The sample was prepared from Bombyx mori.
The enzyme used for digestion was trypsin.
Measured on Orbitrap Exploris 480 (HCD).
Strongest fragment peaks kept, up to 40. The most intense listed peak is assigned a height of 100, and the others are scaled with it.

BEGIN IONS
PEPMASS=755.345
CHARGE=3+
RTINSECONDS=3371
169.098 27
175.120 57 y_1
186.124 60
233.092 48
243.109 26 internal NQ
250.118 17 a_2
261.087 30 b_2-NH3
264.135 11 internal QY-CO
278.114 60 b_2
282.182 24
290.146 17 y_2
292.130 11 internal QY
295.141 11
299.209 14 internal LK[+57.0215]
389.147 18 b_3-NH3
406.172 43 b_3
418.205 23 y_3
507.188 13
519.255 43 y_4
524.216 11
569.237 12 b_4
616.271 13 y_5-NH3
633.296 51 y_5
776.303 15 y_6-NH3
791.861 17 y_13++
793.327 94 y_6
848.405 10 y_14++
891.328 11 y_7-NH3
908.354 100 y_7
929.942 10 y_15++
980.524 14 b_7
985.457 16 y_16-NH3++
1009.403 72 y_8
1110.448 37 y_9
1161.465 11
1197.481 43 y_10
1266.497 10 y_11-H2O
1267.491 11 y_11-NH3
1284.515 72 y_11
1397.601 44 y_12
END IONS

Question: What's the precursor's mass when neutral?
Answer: It is 2263.013 Da, since (m/z − 1.00728) × 3 gives that value.

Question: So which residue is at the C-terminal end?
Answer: Arginine, symbol R.

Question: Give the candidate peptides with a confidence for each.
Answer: YNQYLK[+57.0215]LSSTTDC[+57.0215]NTQDR, good, 90%

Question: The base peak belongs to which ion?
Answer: m/z 908.354 is labelled y_7, which refers to the last 7 residues (DCNTQDR), charge 1+.

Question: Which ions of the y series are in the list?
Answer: y1, y2, y3, y4, y5, y6, y7, y8, y9, y10, y11, y12, y13, y14 and y15.